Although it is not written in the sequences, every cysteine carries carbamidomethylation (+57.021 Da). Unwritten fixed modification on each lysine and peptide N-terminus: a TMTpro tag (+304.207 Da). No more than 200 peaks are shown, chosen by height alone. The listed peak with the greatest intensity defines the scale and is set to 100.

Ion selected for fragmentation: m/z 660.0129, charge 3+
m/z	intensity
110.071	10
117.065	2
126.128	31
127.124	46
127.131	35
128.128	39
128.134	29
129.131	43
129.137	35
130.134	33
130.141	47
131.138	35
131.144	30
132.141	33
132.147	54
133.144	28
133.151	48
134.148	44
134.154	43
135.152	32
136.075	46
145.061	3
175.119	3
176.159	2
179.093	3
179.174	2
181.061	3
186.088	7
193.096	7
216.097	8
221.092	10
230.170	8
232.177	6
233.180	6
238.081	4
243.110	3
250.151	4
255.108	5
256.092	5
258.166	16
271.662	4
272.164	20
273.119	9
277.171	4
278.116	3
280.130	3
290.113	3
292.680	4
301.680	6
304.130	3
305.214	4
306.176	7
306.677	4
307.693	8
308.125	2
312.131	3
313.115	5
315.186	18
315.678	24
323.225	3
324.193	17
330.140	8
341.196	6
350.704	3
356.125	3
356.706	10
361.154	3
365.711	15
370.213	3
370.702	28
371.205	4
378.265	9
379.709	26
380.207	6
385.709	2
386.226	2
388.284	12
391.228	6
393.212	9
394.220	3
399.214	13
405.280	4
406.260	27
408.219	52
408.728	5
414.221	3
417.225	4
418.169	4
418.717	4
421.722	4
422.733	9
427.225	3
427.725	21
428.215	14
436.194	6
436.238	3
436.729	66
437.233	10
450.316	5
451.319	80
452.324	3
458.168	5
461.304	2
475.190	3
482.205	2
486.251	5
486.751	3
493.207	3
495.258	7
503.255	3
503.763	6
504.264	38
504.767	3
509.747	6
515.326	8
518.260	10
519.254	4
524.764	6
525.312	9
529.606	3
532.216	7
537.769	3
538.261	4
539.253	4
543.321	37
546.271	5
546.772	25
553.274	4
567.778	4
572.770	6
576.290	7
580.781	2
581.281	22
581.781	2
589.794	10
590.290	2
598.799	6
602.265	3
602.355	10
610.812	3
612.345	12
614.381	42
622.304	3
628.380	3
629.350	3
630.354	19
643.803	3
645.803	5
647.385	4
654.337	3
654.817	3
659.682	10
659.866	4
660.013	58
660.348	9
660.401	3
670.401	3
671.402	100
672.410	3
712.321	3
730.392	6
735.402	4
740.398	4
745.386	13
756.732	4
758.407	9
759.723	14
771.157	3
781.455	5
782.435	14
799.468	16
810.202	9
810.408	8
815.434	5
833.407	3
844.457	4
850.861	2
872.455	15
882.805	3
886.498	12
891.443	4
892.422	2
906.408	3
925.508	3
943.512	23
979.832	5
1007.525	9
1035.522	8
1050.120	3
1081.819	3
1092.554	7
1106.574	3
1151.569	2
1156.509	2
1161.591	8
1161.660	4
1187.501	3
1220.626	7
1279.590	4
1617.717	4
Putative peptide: THSQGGYGSQGYK
P(correct): 0.99
Lower-ranked matches: nothing close
Modifications: only the fixed ones
From protein: Phenylalanine--tRNA ligase alpha subunit (FARSA, Q9Y285)
Location: 299-311
Organism: Homo sapiens
Annotated peaks: 451.319 is y1 | 614.381 is y2 | 307.693 is y2++ | 671.402 is y3 | 799.468 is y4 | 886.498 is y5 | 943.512 is y6 | 1106.574 is y7 | 1220.626 is y9 | 610.812 is y9++ | 406.260 is b1 | 543.321 is b2 | 272.164 is b2++ | 630.354 is b3 | 315.678 is b3++ | 758.407 is b4 | 379.709 is b4++ | 815.434 is b5 | 408.219 is b5++ | 872.455 is b6 | 436.729 is b6++ | 1035.522 is b7 | 518.260 is b7++ | 1092.554 is b8 | 546.772 is b8++ | 781.455 is y4-H2O | 782.435 is y4-NH3 | 925.508 is y6-H2O | 525.312 is b2-H2O | 612.345 is b3-H2O | 740.398 is b4-H2O | 370.702 is b4-H2O++ | 399.214 is b5-H2O++ | 427.725 is b6-H2O++ | 428.215 is b6-NH3++ | 509.747 is b7-NH3++ | 537.769 is b8-H2O++ | 538.261 is b8-NH3++ | 581.281 is b9-H2O++ | 645.803 is b10-NH3++ | 378.265 is a1 | 515.326 is a2 | 602.355 is a3 | 844.457 is a6 | 1007.525 is a7 | 654.337 is precursor-NH3+++ | 660.013 is precursor+++ | 117.065 is internal GS-CO | 145.061 is internal GS | 186.088 is internal QG | 193.096 is internal GY-CO | 216.097 is internal SQ | 221.092 is internal GY | 243.110 is internal QGG | 255.108 is internal SQG-H2O | 273.119 is internal SQG | 290.113 is internal YGS-H2O | 308.125 is internal YGS | 330.140 is internal SQGG | 110.071 is imm. H | 136.075 is imm. Y | 305.214 is tag ion | 126.128 is reporter ion | 127.124 is reporter ion | 127.131 is reporter ion | 128.128 is reporter ion | 128.134 is reporter ion | 129.131 is reporter ion | 129.137 is reporter ion | 130.134 is reporter ion | 130.141 is reporter ion | 131.138 is reporter ion | 131.144 is reporter ion | 132.141 is reporter ion | 132.147 is reporter ion | 133.144 is reporter ion | 133.151 is reporter ion | 134.148 is reporter ion | 134.154 is reporter ion | 135.152 is reporter ion | 371.205 is b4-H2O++ M+1 | 380.207 is b4++ M+1 | 437.233 is b6++ M+1 | 452.324 is y1 M+1 | 581.781 is b9-H2O++ M+1 | 660.348 is precursor+++ M+1 | 672.410 is y3 M+1

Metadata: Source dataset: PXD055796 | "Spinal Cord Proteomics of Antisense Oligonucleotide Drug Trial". The biological source of the sample is Homo sapiens. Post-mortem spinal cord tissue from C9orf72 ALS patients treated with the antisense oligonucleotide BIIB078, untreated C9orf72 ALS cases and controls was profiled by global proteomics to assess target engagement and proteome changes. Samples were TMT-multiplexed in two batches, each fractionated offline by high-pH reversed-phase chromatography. Experimental condition: run type: fraction series; material: spinal cord tissue; extract: high-pH reversed-phase peptide fraction; fraction: 86. Protease: trypsin. Acquired on Orbitrap Astral with HCD.